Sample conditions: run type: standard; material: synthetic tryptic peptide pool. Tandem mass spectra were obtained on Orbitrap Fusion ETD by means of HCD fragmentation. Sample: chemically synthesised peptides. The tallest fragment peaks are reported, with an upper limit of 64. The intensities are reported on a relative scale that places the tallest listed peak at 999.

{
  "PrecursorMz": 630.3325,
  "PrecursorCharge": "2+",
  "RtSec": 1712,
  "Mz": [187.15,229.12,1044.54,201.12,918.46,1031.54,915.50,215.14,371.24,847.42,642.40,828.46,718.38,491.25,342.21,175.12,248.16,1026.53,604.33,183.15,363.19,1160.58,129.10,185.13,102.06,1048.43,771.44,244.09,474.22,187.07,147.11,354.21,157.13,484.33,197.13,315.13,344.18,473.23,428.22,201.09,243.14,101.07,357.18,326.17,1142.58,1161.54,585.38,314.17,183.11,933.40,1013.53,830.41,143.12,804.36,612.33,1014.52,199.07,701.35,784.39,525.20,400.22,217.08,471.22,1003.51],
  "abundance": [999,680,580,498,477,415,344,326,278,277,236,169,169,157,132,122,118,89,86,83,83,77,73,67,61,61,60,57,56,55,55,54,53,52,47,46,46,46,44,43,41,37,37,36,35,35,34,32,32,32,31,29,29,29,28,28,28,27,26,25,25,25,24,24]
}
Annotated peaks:
101.07,immonium Q
102.06,a1
129.10,y1-H2O
147.11,y1
157.13,int(LA-CO)
185.13,int(LA)
199.07,int(DT-H2O)
201.09,int(AE)
201.12,a2
217.08,int(DT)
229.12,b2
244.09,int(EN)
248.16,y2
314.17,int(LAE)
315.13,int(AEN)
342.21,b3
357.18,int(ENI)
363.19,y3
428.22,int(LAEN)
471.22,int(NIQD)
473.23,y4-H2O
474.22,y4-NH3
491.25,y4
604.33,y5
701.35,y6-NH3
718.38,y6
847.42,y7
918.46,y8
1013.53,y9-H2O
1014.52,y9-NH3
1031.54,y9
Shortlist:
1) EVLAENIQDTK (prob. 0.70)
2) VELAENIQDTK (prob. 0.30)
The order of two neighbouring residues is in doubt.